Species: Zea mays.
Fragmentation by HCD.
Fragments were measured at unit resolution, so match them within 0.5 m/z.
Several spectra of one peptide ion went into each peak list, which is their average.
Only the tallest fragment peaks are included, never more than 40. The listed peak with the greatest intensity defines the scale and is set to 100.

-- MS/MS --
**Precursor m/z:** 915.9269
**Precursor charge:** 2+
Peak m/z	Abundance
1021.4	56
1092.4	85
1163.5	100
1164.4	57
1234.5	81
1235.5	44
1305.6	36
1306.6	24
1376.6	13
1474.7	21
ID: VEEPAAAAADNGAESSVSR - high
Modifications: none; Elemental formula: C73H119N23O32; Theoretical neutral mass: 1829.8391 Da; Intensity explained: 96%; Backbone bonds with an ion: 6 of 18
Marked peaks:
* 1021.4 = y10
* 1092.4 = y11
* 1163.5 = y12
* 1164.4 = y12 iso1
* 1234.5 = y13
* 1235.5 = y13 iso1
* 1305.6 = y14
* 1306.6 = y14 iso1
* 1376.6 = y15